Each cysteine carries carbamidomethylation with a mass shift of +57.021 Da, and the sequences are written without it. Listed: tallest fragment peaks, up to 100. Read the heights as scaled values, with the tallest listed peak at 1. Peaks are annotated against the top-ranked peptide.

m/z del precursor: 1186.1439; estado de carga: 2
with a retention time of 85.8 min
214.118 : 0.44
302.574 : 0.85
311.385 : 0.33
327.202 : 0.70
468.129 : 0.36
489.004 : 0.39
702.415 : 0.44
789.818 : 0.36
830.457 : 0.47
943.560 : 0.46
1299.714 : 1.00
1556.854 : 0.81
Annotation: 702.415 (y8); 830.457 (y9); 943.560 (y10); 1299.714 (y14); 1556.854 (y17); 214.118 (b2); 327.202 (b3)
Candidate: NVLMTGAGAGSIGAEVLQGLISGGAK
Probability correct: 0.90
Alternatives: nothing close
Modified residues: none | Chemical formula: C101H175N29O34S | Monoisotopic mass: 2370.2577 Da | Matched intensity: 65% | Bonds covered: 7 of 25 | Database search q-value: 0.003 | Source protein: Fatty acid synthase subunit alpha (ASPBRDRAFT_205359, A0A1L9UUG5) | Residues whose order the peaks leave open: N1-V2, M4-A9, G10-I12, G13-V16, G19-K26

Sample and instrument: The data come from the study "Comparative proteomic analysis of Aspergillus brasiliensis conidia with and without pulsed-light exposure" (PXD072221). Sample from Aspergillus brasiliensis CBS 101740. Sample conditions: strain: CBS 101740; material: conidia; treatment: untreated control; dose: 0 J/cm2. Proteolysis was carried out with trypsin. Acquisition instrument: Q Exactive HF.